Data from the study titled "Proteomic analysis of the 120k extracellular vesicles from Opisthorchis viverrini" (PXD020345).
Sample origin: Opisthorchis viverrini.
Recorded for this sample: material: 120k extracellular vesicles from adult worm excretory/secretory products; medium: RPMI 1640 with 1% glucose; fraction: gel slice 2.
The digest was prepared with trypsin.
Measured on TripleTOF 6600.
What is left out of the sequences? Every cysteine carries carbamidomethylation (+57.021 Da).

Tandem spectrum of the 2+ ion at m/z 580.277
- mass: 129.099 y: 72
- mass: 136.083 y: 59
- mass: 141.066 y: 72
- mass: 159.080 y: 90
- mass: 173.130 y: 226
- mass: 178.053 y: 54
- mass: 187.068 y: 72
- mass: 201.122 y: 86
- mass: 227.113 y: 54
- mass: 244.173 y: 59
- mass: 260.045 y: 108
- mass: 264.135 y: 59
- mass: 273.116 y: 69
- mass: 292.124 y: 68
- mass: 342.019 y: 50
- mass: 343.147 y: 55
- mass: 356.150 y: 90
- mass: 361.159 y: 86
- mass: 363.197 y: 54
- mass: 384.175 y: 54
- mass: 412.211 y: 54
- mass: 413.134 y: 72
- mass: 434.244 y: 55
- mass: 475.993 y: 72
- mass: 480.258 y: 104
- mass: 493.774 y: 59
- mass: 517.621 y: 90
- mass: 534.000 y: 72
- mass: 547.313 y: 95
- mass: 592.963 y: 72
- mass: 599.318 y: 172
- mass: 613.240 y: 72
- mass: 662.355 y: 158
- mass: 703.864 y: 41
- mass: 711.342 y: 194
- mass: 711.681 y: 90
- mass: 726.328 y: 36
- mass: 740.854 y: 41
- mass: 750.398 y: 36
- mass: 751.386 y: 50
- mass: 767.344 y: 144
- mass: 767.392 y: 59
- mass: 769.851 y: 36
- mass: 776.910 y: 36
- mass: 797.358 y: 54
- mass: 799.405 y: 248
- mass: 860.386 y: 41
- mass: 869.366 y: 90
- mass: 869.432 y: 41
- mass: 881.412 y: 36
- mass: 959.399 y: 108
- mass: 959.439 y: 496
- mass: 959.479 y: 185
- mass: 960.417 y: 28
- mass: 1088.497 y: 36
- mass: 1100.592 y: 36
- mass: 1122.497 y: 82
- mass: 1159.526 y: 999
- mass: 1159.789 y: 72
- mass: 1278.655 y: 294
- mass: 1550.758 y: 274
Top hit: SICHDLASTR
ID confidence: near certain
Modifications: only the fixed ones; Intensity explained: 26%; Backbone bonds with an ion: 6 of 9; Observed mass: 1158.539 Da; Residues whose order the peaks leave open: S1-I2, S8-R10
Peak identities: a2 173.13, b2 201.12, b3-H2O 343.15, b3 361.16, y3 363.20, y4 434.24, y5 547.31, b5 613.24, y6 662.36, b6 726.33, b7 797.36, y7 799.41, y8 959.44